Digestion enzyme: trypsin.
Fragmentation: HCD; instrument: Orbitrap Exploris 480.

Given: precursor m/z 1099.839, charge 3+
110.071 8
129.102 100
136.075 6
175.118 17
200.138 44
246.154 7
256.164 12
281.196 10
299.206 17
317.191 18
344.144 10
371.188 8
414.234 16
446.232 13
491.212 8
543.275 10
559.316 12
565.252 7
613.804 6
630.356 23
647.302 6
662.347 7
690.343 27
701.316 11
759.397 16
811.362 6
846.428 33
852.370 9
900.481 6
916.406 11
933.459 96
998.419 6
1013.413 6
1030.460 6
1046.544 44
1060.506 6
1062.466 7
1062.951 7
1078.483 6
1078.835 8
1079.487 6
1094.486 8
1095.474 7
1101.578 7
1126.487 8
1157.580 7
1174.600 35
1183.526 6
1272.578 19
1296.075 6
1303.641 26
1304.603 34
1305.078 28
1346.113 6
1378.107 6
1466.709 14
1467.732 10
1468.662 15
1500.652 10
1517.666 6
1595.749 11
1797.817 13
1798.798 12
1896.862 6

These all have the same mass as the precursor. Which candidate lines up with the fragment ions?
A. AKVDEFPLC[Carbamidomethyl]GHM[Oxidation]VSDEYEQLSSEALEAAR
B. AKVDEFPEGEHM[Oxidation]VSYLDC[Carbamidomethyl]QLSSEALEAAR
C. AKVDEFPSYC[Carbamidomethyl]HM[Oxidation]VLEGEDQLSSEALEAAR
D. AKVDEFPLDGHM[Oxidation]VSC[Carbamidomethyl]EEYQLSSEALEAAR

A, which is AKVDEFPLC[Carbamidomethyl]GHM[Oxidation]VSDEYEQLSSEALEAAR. Matched b and y ions stand at 28 for A, 20 for B, 20 for C and 24 for D.

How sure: near certain
Assigned peaks: 175.118 y1+, 246.154 y2+, 317.191 y3+, 446.232 y4+, 559.316 y5+, 630.356 y6+, 759.397 y7+, 846.428 y8+, 933.459 y9+, 1046.544 y10+, 1174.600 y11+, 1303.641 y12+, 1466.709 y13+, 1595.749 y14+, 1797.817 y16+, 1896.862 y17+, 1378.107 y24++, 200.138 b2+, 299.206 b3+, 414.234 b4+, 543.275 b5+, 690.343 b6+, 900.481 b8+, 1060.506 b9+, 701.316 b12++, 916.406 b16++, 1062.466 b18++, 1126.487 b19++, 1157.580 y11-NH3+, 1296.075 y23-NH3++, 1346.113 y24-CH4SO++, 281.196 b3-H2O+, 1517.666 b27-H2O++, 662.347 a6+, 344.144 VDE internal, 371.188 EQL internal, 491.212 VDEF internal, 565.252 PLC[Carbamidomethyl]GH internal, 110.071 imm(H), 136.075 imm(Y)